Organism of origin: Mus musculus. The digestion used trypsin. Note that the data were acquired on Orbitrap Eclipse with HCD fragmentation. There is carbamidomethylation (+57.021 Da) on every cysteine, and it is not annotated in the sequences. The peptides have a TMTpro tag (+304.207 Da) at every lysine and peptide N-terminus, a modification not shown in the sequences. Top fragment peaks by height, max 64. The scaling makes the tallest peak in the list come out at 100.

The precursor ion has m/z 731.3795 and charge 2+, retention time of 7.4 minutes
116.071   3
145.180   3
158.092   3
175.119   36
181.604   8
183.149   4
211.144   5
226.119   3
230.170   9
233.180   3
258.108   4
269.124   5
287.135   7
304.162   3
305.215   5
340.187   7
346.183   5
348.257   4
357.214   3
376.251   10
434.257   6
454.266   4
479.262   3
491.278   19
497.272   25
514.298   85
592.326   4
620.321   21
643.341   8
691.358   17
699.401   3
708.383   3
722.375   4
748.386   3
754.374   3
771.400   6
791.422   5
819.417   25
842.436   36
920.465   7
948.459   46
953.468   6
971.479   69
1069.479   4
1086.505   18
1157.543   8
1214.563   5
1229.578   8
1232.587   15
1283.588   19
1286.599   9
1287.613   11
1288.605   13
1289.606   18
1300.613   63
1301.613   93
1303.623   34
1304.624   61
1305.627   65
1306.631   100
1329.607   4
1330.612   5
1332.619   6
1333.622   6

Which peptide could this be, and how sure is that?
ADEAQEPLER [0.99]

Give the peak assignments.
{"y1": 175.119, "y2": 304.162, "y4": 514.298, "y5": 643.341, "y6": 771.400, "y7": 842.436, "y8": 971.479, "y9": 1086.505, "b1": 376.251, "b2": 491.278, "b3": 620.321, "b4": 691.358, "b5": 819.417, "b6": 948.459, "y1-NH3": 158.092, "y2-NH3": 287.135, "y4-NH3": 497.272, "y6-NH3": 754.374, "y8-H2O": 953.468, "y9-NH3": 1069.479, "a1": 348.257, "a3": 592.326, "a5": 791.422, "a6": 920.465, "parent-H2O++": 722.375, "int(PL-CO)": 183.149, "int(PL)": 211.144, "int(QE)": 258.108, "int(EPL)": 340.187, "cleaved tag": 305.215}

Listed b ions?
b1, b2, b3, b4, b5 and b6.

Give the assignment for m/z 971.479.
The ion observed at m/z 971.479 is y8. It represents the last 8 residues (EAQEPLER), charge 1+.

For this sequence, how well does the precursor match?
The calculated m/z is 731.3789, so the error is +0.9 ppm.

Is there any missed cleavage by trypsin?
Zero missed sites.